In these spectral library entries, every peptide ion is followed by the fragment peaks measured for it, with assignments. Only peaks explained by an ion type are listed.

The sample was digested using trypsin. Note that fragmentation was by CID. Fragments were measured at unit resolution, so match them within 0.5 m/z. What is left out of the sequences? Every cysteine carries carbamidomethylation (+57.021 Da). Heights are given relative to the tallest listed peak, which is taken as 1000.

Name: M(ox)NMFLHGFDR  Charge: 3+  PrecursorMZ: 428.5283
175.15 | 109 (y1)
262.16 | 88 (b2)
437.28 | 109 (y3)
446.40 | 1000 (y7++)
494.28 | 865 (y4)
495.21 | 215 (y4 isotope)
511.93 | 945 (y8++)
568.99 | 465 (y9++)
631.32 | 113 (y5)
636.30 | 84 (b5-NH3)
653.40 | 52 (b5)
Confidence: 0.98

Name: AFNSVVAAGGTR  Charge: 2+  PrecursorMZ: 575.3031
333.28 | 86 (y3 or b3)
390.32 | 237 (y4)
402.36 | 53 (b4-H2O)
420.33 | 43 (b4)
444.36 | 46 (y5-NH3)
491.30 | 77 (a5)
501.25 | 75 (b5-H2O)
600.34 | 66 (b6-H2O)
613.33 | 64 (y7-H2O)
618.26 | 87 (b6)
631.43 | 1000 (y7)
632.40 | 129 (y7 isotope)
672.44 | 70 (b7-NH3)
689.40 | 87 (b7)
730.48 | 87 (y8)
743.47 | 64 (b8-NH3)
760.50 | 104 (b8)
817.52 | 107 (y9 or b9)
931.58 | 62 (y10)
Confidence: 0.99

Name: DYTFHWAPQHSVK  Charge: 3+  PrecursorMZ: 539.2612
251.16 | 163 (a2)
279.19 | 42 (b2)
348.45 | 131 (y6++)
380.31 | 22 (b3)
461.44 | 23 (b7++)
545.50 | 83 (y9++)
598.39 | 17 (y5)
619.07 | 202 (y10++)
660.54 | 47 (y11-H2O++)
669.61 | 1000 (y11++)
695.40 | 234 (y6)
696.42 | 73 (y6 isotope)
726.57 | 36 (b12-H2O++)
735.57 | 23 (b12++)
766.59 | 32 (y7)
767.51 | 17 (y7 isotope)
921.49 | 38 (b7)
952.55 | 30 (y8)
953.59 | 16 (y8 isotope)
Confidence: 0.99

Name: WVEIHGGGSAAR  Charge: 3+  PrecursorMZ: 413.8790
258.24 | 152 (a2)
286.24 | 68 (b2)
333.36 | 21 (b5++)
461.29 | 45 (y5)
468.95 | 742 (y10-H2O++)
477.97 | 1000 (y10++)
518.32 | 84 (y6)
519.26 | 24 (y6 isotope)
527.48 | 945 (y11++)
575.33 | 323 (y7)
576.28 | 73 (y7 isotope)
Confidence: 0.99

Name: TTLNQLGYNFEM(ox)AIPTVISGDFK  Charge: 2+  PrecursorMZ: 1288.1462
553.40 | 44 (y5)
666.39 | 100 (y6)
671.48 | 31 (b6)
765.47 | 29 (y7)
946.64 | 38 (y9-NH3)
963.59 | 1000 (y9)
964.58 | 360 (y9 isotope)
1076.64 | 108 (y10)
1077.70 | 40 (y10 isotope)
1147.74 | 38 (y11)
1152.63 | 42 (b10)
1423.80 | 31 (y13)
1499.73 | 41 (b13)
1500.72 | 27 (b13 isotope)
1594.91 | 126 (b14-H2O)
1595.80 | 145 (b14-NH3)
1596.88 | 64 (b14-NH3 isotope)
1612.81 | 277 (b14)
1613.79 | 207 (b14 isotope)
1684.89 | 79 (y15)
1686.06 | 55 (y15 isotope)
Confidence: 0.99

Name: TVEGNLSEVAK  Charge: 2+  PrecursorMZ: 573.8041
173.11 | 130 (a2)
201.07 | 116 (b2)
218.15 | 34 (y2)
317.30 | 45 (y3)
330.25 | 34 (b3)
446.30 | 51 (y4)
483.28 | 27 (b5-H2O)
484.23 | 40 (b5-NH3)
596.34 | 26 (b6-H2O)
597.29 | 29 (b6-NH3)
614.28 | 30 (b6)
646.37 | 90 (y6)
647.33 | 22 (y6 isotope)
684.33 | 19 (b7-NH3)
760.42 | 52 (y7)
761.43 | 19 (y7 isotope)
817.42 | 306 (y8)
818.44 | 108 (y8 isotope)
928.44 | 42 (y9-H2O)
946.46 | 1000 (y9)
947.46 | 358 (y9 isotope)
Confidence: 0.99